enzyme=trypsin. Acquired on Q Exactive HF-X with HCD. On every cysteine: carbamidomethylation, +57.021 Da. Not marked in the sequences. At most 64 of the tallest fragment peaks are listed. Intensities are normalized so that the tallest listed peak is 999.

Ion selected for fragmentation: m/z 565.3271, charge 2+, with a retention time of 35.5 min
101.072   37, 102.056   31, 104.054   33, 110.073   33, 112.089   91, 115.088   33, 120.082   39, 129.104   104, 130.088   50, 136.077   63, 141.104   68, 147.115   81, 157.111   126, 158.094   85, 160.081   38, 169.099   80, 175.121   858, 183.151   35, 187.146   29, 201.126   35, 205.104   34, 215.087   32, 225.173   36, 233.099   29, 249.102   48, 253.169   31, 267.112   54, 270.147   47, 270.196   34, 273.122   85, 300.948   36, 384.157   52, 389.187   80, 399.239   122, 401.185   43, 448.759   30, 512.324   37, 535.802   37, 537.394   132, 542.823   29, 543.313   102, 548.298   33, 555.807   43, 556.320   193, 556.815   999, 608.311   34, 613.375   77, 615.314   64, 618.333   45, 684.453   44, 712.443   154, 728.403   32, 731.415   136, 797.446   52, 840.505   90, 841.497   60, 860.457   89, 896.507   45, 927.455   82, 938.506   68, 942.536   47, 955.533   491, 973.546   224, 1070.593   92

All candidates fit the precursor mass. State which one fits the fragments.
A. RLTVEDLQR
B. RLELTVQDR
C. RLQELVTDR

B fits best. The matched b and y ions number 5 for A, 12 for B and 6 for C.

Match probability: 99%
Annotated peaks: 175.121 (y1) | 618.333 (y5) | 731.415 (y6) | 860.457 (y7) | 973.546 (y8) | 270.196 (b2) | 399.239 (b3) | 512.324 (b4) | 613.375 (b5) | 712.443 (b6) | 840.505 (b7) | 955.533 (b8) | 157.111 (y1-H2O) | 158.094 (y1-NH3) | 273.122 (y2-NH3) | 401.185 (y3-NH3) | 253.169 (b2-NH3) | 938.506 (b8-NH3) | 684.453 (a6) | 556.320 (parent-H2O(2+)) | 556.815 (parent-NH3(2+)) | 201.126 (int TV) | 101.072 (imm Q) | 102.056 (imm E) | 112.089 (imm R-NH3)